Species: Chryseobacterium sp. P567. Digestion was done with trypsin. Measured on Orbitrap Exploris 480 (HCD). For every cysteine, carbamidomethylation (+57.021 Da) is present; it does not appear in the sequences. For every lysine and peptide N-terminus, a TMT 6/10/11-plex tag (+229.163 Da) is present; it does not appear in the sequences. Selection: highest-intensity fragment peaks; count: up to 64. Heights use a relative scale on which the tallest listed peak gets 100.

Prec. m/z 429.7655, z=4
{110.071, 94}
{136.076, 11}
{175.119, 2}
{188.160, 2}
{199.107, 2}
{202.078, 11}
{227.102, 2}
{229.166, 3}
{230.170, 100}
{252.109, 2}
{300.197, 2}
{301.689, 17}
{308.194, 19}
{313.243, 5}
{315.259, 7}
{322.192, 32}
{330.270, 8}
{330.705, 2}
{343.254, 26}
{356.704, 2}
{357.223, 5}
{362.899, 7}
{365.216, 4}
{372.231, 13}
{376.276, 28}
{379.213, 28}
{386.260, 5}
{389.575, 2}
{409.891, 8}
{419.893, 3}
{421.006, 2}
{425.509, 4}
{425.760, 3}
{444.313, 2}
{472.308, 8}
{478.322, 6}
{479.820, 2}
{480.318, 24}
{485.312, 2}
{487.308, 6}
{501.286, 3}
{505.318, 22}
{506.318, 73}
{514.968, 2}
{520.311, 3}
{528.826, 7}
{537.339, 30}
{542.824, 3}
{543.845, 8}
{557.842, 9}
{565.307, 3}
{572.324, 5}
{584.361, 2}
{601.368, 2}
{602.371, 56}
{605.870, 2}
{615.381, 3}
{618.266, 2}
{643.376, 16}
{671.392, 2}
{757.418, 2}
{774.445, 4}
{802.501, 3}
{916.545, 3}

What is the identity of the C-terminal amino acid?
Lysine [K].

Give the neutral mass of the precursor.
1715.033 Da, obtained as 4 × (m/z − 1.00728).

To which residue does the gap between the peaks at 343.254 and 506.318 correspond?
The two peaks differ by 163.064; this matches tyrosine (Y), residue mass 163.063.

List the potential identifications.
IYHNKPEK
Posterior probability: 99%

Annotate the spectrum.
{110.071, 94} immonium H
{136.076, 11} immonium Y
{175.119, 2} ?
{188.160, 2} ?
{199.107, 2} PE-CO internal
{202.078, 11} ?
{227.102, 2} PE internal
{229.166, 3} ?
{230.170, 100} cleaved tag
{252.109, 2} HN internal
{300.197, 2} ?
{301.689, 17} y_3(2+)
{308.194, 19} ?
{313.243, 5} ?
{315.259, 7} a_1
{322.192, 32} b_3(2+)
{330.270, 8} ?
{330.705, 2} ?
{343.254, 26} b_1
{356.704, 2} ?
{357.223, 5} ?
{362.899, 7} ?
{365.216, 4} ?
{372.231, 13} b_5(3+)
{376.276, 28} y_1
{379.213, 28} b_4(2+)
{386.260, 5} ?
{389.575, 2} ?
{409.891, 8} ?
{419.893, 3} ?
{421.006, 2} ?
{425.509, 4} precursor-NH3(4+)
{425.760, 3} precursor-NH3(4+)+i
{444.313, 2} NK-CO internal
{472.308, 8} NK internal
{478.322, 6} a_2
{479.820, 2} ?
{480.318, 24} y_4(2+)
{485.312, 2} ?
{487.308, 6} y_2-H2O
{501.286, 3} ?
{505.318, 22} y_2
{506.318, 73} b_2
{514.968, 2} ?
{520.311, 3} ?
{528.826, 7} y_5-NH3(2+)
{537.339, 30} y_5(2+)
{542.824, 3} ?
{543.845, 8} ?
{557.842, 9} b_5(2+)
{565.307, 3} ?
{572.324, 5} ?
{584.361, 2} y_3-H2O
{601.368, 2} ?
{602.371, 56} y_3
{605.870, 2} y_6(2+)
{615.381, 3} a_3
{618.266, 2} ?
{643.376, 16} b_3
{671.392, 2} ?
{757.418, 2} b_4
{774.445, 4} ?
{802.501, 3} ?
{916.545, 3} ?

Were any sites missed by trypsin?
The peptide contains none.

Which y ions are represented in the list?
y1, y2, y3, y4, y5 and y6.